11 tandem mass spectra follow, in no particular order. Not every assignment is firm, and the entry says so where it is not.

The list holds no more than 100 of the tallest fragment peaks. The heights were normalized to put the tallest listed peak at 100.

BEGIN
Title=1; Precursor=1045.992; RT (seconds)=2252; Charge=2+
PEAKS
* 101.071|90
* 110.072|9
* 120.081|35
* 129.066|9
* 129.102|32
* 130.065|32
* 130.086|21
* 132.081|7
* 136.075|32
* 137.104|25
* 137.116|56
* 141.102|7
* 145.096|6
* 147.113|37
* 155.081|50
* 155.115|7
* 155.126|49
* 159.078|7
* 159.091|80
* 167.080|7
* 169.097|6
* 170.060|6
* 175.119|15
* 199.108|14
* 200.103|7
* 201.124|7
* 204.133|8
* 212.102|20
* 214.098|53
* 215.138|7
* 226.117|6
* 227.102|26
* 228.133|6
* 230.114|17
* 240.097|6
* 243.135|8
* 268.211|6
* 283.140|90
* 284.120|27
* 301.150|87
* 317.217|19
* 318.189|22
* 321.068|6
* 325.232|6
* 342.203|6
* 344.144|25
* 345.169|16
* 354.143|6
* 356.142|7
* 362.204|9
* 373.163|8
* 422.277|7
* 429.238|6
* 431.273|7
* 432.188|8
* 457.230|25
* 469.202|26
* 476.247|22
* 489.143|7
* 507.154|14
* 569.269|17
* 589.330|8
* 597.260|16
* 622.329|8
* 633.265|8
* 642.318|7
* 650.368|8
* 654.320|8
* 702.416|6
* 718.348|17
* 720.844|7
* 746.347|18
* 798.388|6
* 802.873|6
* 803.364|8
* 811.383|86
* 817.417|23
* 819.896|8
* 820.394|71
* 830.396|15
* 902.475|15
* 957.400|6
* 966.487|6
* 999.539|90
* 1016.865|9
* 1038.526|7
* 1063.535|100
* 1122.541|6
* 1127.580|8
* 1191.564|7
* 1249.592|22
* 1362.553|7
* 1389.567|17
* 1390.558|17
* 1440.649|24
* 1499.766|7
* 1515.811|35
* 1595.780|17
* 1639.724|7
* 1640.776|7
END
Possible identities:
1. ATQMPEGGQGAPPM(+15.99)YQLYK(+8.01)	0.90
Chemical formula: C85[13C]6H139N21[15N]2O29S2; From protein: DNA-dependent protein kinase catalytic subunit (PRKDC, P78527)
Identified fragments: 1063.535 -> y8, 101.071 -> Q immonium, 283.140 -> b3-H2O, 999.539 -> y8-CH4SO, 301.150 -> b3, 137.116 -> y1-H2O, 155.081 -> b2-H2O, 155.126 -> y1, 136.075 -> Y immonium, 284.120 -> b3-NH3, 469.202 -> int. PEGGQ, 318.189 -> y2, 746.347 -> int. PPM(+15.99)YQL, 1595.780 -> y15-CH4SO, 830.396 -> y15^2, 432.188 -> b4, 633.265 -> int. PPM(+15.99)YQ, 431.273 -> y3, 957.400 -> b10, 966.487 -> y7, 226.117 -> int. GAP, 145.096 -> a2

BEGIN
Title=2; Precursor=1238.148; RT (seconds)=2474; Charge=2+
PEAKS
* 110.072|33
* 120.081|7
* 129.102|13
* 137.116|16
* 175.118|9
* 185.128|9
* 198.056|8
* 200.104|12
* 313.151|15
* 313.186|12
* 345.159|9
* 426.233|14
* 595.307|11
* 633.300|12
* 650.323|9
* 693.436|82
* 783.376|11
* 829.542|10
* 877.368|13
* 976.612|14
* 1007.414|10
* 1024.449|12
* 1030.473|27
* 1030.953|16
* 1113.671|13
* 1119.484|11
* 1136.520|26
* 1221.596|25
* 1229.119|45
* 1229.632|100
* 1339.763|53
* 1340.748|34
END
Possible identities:
1. QALAEHEDELPEHFK(+8.01)PSQLIK(+8.01)	0.90
Chemical formula: C98[13C]12H171N25[15N]4O35; From protein: Lysine-specific demethylase PHF2 (PHF2, O75151)
Identified fragments: 1229.632 -> parent-NH3^2, 693.436 -> y6, 1339.763 -> y11, 110.072 -> H immonium, 1136.520 -> b10, 137.116 -> y1-H2O, 313.151 -> int. PSQ, 426.233 -> int. PSQL, 976.612 -> y8, 1113.671 -> y9, 877.368 -> b8-NH3, 313.186 -> b3, 633.300 -> b6-NH3, 200.104 -> b2, 1119.484 -> b10-NH3, 829.542 -> y7, 185.128 -> int. AL, 650.323 -> b6, 120.081 -> F immonium

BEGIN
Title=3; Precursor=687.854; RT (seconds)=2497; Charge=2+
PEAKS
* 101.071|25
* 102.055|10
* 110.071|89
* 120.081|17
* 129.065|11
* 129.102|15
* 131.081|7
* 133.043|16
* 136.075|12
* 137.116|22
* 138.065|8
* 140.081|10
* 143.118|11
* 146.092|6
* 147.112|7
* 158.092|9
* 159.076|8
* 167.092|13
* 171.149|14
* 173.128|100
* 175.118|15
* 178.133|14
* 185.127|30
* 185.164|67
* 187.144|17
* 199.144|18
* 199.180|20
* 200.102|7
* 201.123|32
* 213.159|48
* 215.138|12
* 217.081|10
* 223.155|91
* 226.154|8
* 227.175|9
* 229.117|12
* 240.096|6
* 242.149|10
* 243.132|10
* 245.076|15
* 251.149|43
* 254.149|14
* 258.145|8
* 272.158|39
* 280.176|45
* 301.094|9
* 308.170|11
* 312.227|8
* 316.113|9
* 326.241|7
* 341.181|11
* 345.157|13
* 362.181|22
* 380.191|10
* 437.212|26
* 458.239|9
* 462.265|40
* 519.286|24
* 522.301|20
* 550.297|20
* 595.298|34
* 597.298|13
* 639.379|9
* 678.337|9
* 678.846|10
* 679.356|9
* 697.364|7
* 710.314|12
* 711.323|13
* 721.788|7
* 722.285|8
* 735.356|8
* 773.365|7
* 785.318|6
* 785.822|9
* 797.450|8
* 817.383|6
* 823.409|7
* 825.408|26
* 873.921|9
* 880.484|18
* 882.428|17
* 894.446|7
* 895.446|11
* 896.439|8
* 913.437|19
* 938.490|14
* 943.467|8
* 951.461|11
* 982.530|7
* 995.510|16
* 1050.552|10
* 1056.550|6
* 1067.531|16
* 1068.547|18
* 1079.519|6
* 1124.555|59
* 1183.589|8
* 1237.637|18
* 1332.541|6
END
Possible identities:
1. HIE(+57.02)IFTDLSSR	0.60
2. none of these	0.40
Identified fragments: 223.155 -> a2, 110.071 -> H immonium, 1124.555 -> y9, 251.149 -> b2, 462.265 -> y4, 437.212 -> b3, 825.408 -> y7, 522.301 -> a4, 550.297 -> b4, 913.437 -> b7, 1237.637 -> y10, 120.081 -> F immonium, 175.118 -> y1, 938.490 -> y8, 678.846 -> parent-H2O^2, 158.092 -> y1-NH3, 679.356 -> b5-H2O, 678.337 -> y6, 697.364 -> b5

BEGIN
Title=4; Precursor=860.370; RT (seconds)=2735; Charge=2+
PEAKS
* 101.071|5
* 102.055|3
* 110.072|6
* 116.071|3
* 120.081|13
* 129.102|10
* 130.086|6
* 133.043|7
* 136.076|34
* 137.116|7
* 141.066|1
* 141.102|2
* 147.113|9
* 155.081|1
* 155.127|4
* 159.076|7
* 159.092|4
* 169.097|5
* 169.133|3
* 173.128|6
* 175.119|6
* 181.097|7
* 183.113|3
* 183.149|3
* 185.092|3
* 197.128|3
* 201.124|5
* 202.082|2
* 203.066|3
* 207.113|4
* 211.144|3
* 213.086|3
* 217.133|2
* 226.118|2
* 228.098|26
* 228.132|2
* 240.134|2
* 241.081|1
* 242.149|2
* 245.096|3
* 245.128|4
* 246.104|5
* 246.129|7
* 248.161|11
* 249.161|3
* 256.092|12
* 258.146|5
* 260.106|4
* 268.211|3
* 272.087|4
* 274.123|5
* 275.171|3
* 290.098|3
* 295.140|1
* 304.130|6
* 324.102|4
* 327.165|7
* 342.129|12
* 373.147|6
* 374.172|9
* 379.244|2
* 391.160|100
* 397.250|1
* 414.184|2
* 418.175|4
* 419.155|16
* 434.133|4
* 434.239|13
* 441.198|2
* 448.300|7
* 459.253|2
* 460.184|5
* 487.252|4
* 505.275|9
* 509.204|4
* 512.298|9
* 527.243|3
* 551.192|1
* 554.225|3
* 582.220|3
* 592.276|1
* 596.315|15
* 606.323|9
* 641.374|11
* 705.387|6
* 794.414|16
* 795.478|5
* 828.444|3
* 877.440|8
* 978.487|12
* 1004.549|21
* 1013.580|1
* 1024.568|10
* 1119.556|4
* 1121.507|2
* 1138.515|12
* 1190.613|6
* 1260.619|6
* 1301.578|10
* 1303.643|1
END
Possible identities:
1. SD(-18.01)AYYC(+57.02)TGDVTAWTK	0.50
2. S(-18.01)DAYYC(+57.02)TGDVTAWTK	0.30
3. none of these	0.20
Identified fragments (best match): 391.160 -> a4, 136.076 -> Y immonium, 228.098 -> a3, 419.155 -> b4, 434.239 -> y3, 1138.515 -> y10, 256.092 -> b3, 978.487 -> y9, 248.161 -> y2, 1301.578 -> y11, 129.102 -> y1-H2O, 147.113 -> y1, 606.323 -> y5, 505.275 -> y4, 877.440 -> y8, 133.043 -> C(cam) immonium, 705.387 -> y6, 130.086 -> y1-NH3, 159.092 -> W immonium, 434.133 -> int. C(+57.02)TGD, 554.225 -> a5, 582.220 -> b5

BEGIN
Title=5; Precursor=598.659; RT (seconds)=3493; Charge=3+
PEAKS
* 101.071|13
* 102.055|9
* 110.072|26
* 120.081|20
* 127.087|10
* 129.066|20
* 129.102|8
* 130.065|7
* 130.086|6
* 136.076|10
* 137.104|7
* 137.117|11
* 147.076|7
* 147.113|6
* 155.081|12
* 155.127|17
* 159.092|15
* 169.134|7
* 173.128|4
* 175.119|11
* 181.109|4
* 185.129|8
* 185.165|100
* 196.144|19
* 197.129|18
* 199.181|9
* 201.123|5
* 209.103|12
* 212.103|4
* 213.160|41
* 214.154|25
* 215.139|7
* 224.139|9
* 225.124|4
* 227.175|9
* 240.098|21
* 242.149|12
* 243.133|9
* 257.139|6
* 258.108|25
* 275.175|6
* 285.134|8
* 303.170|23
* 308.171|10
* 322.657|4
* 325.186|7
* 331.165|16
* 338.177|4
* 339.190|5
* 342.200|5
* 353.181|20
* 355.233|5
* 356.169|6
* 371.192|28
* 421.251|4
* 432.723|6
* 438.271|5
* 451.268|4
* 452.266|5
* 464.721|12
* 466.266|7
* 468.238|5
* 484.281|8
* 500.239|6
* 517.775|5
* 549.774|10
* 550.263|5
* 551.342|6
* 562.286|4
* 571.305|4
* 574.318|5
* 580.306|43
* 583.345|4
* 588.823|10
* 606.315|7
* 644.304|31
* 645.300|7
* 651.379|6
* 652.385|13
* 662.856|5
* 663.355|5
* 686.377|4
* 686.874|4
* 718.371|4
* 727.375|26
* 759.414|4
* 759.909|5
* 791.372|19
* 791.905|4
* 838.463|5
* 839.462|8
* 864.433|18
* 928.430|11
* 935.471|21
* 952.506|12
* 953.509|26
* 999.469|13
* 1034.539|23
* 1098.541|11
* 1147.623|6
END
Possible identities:
1. VLEQLIVAHFPM(+15.99)QSR(+10.01)	0.98
Chemical formula: C74[13C]6H130N18[15N]4O22S; From protein: DNA-dependent protein kinase catalytic subunit (PRKDC, P78527)
Identified fragments: 185.165 -> a2, 580.306 -> y5-CH4SO, 213.160 -> b2, 644.304 -> y5, 371.192 -> int. LEQ, 110.072 -> H immonium, 727.375 -> y6-CH4SO, 1034.539 -> y9-CH4SO, 935.471 -> y8-CH4SO, 353.181 -> int. LEQ-H2O, 120.081 -> F immonium, 791.372 -> y6, 864.433 -> y7-CH4SO, 101.071 -> Q immonium, 999.469 -> y8, 464.721 -> y7^2, 1098.541 -> y9, 928.430 -> y7, 308.171 -> int. VAH, 549.774 -> y9^2, 102.055 -> E immonium, 185.129 -> y1, 606.315 -> y10^2, 500.239 -> y8^2, 432.723 -> y7-CH4SO^2, 1147.623 -> y10-CH4SO, 356.169 -> int. AHF, 355.233 -> int. QLI, 663.355 -> y11^2 13C, 468.238 -> y8-CH4SO^2, 517.775 -> y9-CH4SO^2, 574.318 -> y10-CH4SO^2, 662.856 -> y11^2, 342.200 -> b3, 718.371 -> y12-NH3^2, 322.657 -> y5^2, 583.345 -> b5

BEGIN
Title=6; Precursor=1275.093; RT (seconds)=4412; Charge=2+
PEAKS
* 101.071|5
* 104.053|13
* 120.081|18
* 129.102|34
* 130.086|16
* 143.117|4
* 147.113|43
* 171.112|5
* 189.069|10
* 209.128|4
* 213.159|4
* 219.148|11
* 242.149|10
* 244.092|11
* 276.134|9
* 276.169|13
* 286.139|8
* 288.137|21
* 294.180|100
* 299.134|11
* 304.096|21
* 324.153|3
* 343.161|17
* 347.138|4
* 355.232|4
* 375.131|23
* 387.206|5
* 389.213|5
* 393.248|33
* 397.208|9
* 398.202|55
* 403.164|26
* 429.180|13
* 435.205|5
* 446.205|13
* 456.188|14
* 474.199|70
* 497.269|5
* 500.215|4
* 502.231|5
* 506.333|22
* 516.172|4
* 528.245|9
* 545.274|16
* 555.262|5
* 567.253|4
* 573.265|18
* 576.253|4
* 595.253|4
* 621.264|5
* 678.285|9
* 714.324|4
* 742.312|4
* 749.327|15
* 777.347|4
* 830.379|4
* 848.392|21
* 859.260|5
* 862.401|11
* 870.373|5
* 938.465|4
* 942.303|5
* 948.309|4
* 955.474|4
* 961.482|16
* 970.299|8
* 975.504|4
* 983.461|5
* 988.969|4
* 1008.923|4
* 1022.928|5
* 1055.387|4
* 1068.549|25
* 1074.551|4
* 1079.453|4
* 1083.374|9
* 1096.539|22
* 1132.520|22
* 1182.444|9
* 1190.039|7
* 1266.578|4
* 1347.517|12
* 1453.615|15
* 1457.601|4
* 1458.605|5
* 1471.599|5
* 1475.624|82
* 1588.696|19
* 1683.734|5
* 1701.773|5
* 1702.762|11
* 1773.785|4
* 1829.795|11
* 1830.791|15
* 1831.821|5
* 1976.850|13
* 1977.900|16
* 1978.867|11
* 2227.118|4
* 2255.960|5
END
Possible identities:
1. VADGMVFGALLPC(+57.02)EEC(+57.02)SGQLVFK plus a sodium ion in place of a proton (+21.982 Da), site not determined	0.90
From protein: Poly [ADP-ribose] polymerase 1 (PARP1, P09874)
Identified fragments: 294.180 -> y2, 1475.624 -> y12, 474.199 -> b5, 147.113 -> y1, 129.102 -> y1-H2O, 393.248 -> y3, 403.164 -> int. DGMV, 375.131 -> int. ADGM, 506.333 -> y4, 1132.520 -> y20^2, 288.137 -> int. GMV, 848.392 -> b9, 304.096 -> int. DGM, 1588.696 -> y13, 573.265 -> b6, 120.081 -> F immonium, 343.161 -> b4, 545.274 -> a6, 961.482 -> b10, 130.086 -> y1-NH3, 456.188 -> b5-H2O, 446.205 -> a5, 104.053 -> M immonium, 276.169 -> y2-H2O, 244.092 -> int. ADG, 242.149 -> int. QL, 189.069 -> int. GM, 276.134 -> int. FGA, 286.139 -> b3, 1190.039 -> y21^2, 171.112 -> b2, 1701.773 -> y14, 101.071 -> Q immonium, 1458.605 -> y12-NH3, 435.205 -> int. GMVF, 555.262 -> b6-H2O, 143.117 -> a2, 1074.551 -> b11, 830.379 -> b9-H2O, 777.347 -> b8, 938.465 -> y8, 213.159 -> int. LV, 988.969 -> y17^2, 1266.578 -> parent-NH3^2, 355.232 -> int. GALL, 1457.601 -> y12-H2O

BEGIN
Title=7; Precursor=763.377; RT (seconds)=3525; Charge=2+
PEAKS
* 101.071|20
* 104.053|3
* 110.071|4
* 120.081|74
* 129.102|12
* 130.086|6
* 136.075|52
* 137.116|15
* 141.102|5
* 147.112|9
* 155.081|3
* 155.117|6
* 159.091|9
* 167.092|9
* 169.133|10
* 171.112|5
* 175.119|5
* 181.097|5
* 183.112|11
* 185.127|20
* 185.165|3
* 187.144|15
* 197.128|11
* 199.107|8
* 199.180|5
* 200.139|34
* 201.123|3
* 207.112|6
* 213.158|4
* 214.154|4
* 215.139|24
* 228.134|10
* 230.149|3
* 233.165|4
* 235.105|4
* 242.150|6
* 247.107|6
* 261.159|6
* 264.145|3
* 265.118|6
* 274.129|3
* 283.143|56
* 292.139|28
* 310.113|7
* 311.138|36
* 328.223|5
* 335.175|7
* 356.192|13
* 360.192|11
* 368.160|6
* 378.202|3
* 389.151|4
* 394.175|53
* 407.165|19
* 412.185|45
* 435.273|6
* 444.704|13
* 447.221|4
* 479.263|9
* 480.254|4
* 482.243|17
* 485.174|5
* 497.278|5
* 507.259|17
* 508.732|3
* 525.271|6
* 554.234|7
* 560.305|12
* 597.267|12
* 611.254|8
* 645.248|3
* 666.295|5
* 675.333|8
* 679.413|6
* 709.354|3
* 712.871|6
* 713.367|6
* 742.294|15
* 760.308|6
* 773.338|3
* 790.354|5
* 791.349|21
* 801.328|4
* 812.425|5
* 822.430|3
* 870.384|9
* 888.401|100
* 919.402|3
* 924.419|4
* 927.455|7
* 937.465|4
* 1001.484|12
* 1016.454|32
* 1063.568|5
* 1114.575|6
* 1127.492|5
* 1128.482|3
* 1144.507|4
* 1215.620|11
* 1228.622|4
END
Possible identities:
1. FYTLIPH(+57.02)DFGMK	0.75
2. none of these	0.25
Identified fragments: 888.401 -> y7, 120.081 -> F immonium, 283.143 -> a2, 394.175 -> b3-H2O, 136.075 -> Y immonium, 412.185 -> b3, 311.138 -> b2, 292.139 -> int. PH(+57.02), 215.139 -> int. TL, 791.349 -> y6, 407.165 -> int. PH(+57.02)D, 482.243 -> y4, 507.259 -> b4-H2O, 187.144 -> int. TL-CO, 742.294 -> int. PH(+57.02)DFGM, 444.704 -> y7^2, 597.267 -> y5, 129.102 -> y1-H2O, 1001.484 -> y8, 360.192 -> int. YTL-H2O, 197.128 -> int. TL-H2O, 1215.620 -> y10, 147.112 -> y1, 870.384 -> y7-H2O, 611.254 -> int. PH(+57.02)DFG, 310.113 -> int. H(+57.02)D, 554.234 -> int. PH(+57.02)DF, 335.175 -> y3, 247.107 -> int. YT-H2O, 130.086 -> y1-NH3, 265.118 -> int. YT, 525.271 -> b4, 1114.575 -> y9, 497.278 -> a4, 328.223 -> int. TLI, 110.071 -> H immonium, 378.202 -> int. YTL, 773.338 -> y6-H2O, 264.145 -> int. PH(+57.02)-CO, 104.053 -> M immonium

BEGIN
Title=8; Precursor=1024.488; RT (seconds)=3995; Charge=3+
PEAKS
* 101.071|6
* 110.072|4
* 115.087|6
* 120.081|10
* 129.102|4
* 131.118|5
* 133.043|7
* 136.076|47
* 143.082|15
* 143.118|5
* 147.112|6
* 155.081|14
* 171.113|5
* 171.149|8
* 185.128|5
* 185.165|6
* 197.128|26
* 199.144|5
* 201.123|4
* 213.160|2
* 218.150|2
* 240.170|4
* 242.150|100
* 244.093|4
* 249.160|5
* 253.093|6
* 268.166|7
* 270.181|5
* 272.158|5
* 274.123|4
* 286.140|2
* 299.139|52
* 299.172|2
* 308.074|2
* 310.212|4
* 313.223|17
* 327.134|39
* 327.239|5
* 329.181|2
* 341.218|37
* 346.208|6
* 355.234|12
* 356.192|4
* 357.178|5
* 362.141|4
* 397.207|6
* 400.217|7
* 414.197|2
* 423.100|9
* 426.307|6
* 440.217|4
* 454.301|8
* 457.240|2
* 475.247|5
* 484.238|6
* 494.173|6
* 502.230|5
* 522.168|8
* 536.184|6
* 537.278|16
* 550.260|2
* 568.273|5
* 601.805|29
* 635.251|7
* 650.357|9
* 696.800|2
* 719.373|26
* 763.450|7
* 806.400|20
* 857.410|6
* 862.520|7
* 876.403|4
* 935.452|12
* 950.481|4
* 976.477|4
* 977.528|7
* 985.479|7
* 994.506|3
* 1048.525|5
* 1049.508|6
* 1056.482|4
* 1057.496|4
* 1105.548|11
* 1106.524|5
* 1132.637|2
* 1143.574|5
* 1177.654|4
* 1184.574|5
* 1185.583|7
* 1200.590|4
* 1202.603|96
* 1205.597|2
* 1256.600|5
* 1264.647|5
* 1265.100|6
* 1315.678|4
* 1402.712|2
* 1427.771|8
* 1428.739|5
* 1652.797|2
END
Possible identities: unassigned

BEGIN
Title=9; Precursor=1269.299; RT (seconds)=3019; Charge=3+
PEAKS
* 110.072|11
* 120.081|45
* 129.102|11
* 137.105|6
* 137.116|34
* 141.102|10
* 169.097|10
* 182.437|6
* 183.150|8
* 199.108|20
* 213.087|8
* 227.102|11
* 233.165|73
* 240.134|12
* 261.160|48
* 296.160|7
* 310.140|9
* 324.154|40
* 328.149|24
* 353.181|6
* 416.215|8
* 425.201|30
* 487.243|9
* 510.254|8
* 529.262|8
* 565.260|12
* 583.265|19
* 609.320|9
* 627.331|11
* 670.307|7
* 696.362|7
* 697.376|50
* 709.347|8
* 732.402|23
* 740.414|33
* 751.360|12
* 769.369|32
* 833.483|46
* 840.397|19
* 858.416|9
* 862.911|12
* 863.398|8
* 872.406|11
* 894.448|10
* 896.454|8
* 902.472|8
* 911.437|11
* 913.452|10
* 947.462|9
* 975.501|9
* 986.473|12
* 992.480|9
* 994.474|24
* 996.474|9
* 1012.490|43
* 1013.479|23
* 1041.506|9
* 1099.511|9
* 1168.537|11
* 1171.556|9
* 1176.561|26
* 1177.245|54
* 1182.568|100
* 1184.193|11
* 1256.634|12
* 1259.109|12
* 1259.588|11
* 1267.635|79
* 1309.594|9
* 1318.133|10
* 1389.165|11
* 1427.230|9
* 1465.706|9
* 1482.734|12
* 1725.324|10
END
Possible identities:
1. IFPPETSASVAATPPPSTASAPAAVNSSASADKPLSNM(+15.99)K with a sodium ion in place of a proton (+21.982 Da); the site is not settled	0.40
2. none of these	0.60
Identified fragments: 1182.568 -> y37^3, 1267.635 -> y26^2, 233.165 -> a2, 261.160 -> b2, 120.081 -> F immonium, 324.154 -> int. PPE, 425.201 -> int. PPET, 328.149 -> int. PET, 240.134 -> int. APA, 1259.109 -> y26-NH3^2, 1389.165 -> y29^2, 129.102 -> y1-H2O, 913.452 -> y18^2, 1318.133 -> y27^2, 1041.506 -> y9, 310.140 -> int. PET-H2O, 992.480 -> y20^2, 296.160 -> int. TPP, 353.181 -> y6^2

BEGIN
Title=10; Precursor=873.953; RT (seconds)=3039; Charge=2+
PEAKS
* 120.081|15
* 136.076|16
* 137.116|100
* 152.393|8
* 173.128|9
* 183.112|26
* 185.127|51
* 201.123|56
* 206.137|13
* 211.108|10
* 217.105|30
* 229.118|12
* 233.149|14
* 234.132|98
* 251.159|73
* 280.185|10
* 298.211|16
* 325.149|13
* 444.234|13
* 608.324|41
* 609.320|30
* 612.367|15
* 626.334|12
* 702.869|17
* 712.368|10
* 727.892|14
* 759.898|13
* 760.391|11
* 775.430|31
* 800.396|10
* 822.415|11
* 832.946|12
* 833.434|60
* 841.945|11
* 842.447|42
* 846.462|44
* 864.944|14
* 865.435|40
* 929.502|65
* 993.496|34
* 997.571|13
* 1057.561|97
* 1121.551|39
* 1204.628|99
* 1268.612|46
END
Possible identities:
1. EVNK(+8.01)FQM(+15.99)AYSNLLR(+10.01)	0.99
Chemical formula: C64[13C]12H121N15[15N]6O23S; From protein: Signal recognition particle 14 kDa protein (SRP14, P37108)
Identified fragments: 1204.628 -> y10-CH4SO, 1057.561 -> y9-CH4SO, 929.502 -> y8-CH4SO, 201.123 -> a2, 185.127 -> y1, 1268.612 -> y10, 846.462 -> y7, 608.324 -> b5-H2O, 865.435 -> parent-NH3^2, 1121.551 -> y9, 993.496 -> y8, 775.430 -> y6, 609.320 -> b5-NH3, 702.869 -> y11^2, 136.076 -> Y immonium, 298.211 -> y2, 120.081 -> F immonium, 612.367 -> y5, 727.892 -> y12-CH4SO^2, 864.944 -> parent-H2O^2, 325.149 -> b3-H2O, 759.898 -> y12^2, 626.334 -> b5, 229.118 -> b2, 841.945 -> parent-CH4SO^2, 211.108 -> b2-H2O

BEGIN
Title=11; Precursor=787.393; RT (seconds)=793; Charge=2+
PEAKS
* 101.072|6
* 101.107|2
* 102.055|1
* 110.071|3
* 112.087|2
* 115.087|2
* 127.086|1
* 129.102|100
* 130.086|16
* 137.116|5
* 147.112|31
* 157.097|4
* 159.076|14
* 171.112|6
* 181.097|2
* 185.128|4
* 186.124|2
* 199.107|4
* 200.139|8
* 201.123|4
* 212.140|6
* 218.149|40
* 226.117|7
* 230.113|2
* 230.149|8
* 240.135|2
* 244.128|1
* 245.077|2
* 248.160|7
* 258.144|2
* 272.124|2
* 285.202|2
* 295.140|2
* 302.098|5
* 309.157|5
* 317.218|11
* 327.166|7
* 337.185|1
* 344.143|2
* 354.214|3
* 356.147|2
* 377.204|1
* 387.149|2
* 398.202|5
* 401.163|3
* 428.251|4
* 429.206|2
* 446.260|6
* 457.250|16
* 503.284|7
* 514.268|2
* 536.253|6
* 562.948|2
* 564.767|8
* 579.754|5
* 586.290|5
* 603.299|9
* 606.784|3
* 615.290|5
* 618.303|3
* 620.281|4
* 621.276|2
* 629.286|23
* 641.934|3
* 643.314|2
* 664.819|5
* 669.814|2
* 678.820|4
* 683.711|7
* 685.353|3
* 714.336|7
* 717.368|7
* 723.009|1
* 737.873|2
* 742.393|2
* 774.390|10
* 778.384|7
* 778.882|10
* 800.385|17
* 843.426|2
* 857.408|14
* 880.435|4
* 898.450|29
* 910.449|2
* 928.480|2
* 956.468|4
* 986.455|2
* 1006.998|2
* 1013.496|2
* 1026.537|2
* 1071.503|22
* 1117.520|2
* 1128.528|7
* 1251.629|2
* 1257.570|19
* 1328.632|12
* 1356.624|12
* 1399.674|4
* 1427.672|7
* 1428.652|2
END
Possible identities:
1. RKGDEVDGVD(+57.02)EVAK	0.55
2. RKGDEVDGVDE(+57.02)VAK	0.20
3. none of these	0.25
Identified fragments (best match): 129.102 -> y1-H2O, 218.149 -> y2, 147.112 -> y1, 629.286 -> b11^2, 1257.570 -> b11, 800.385 -> b7, 457.250 -> b4, 130.086 -> y1-NH3, 857.408 -> b8, 1356.624 -> b12, 1328.632 -> a12, 317.218 -> y3, 778.882 -> parent-NH3^2, 774.390 -> y7, 564.767 -> b10^2, 200.139 -> y2-H2O, 1427.672 -> b13, 778.384 -> parent-H2O^2, 1128.528 -> b10, 717.368 -> y6, 714.336 -> b13^2, 171.112 -> int. VA, 446.260 -> y4, 302.098 -> int. D(+57.02)E, 586.290 -> b5, 620.281 -> b11-H2O^2, 678.820 -> b12^2, 956.468 -> b9, 428.251 -> y4-H2O, 157.097 -> int. GV, 201.123 -> y2-NH3, 1399.674 -> y13-H2O, 618.303 -> y5, 685.353 -> b6, 401.163 -> int. VD(+57.02)E, 245.077 -> int. DE, 928.480 -> a9, 1117.520 -> y10, 101.107 -> K immonium, 186.124 -> int. KG, 344.143 -> int. DEV, 285.202 -> b2, 112.087 -> R-NH3 immonium, 272.124 -> int. VD(+57.02), 429.206 -> b8^2, 669.814 -> b12-H2O^2, 244.128 -> int. VD(+57.02)-CO, 102.055 -> E immonium

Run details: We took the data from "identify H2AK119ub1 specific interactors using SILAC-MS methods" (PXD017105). Source organism: Homo sapiens. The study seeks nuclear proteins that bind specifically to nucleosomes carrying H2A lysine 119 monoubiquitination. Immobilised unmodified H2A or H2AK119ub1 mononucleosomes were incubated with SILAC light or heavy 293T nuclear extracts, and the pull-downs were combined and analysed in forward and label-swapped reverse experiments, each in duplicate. Sample conditions: strain: HEK293T; material: nuclear extract pull-down; extract: mononucleosome pull-down, in-gel digest; bait: H2AK119ub1 mononucleosome and unmodified H2A mononucleosome mixed. The protein sample was treated with trypsin for digestion. These are HCD spectra acquired on Q Exactive.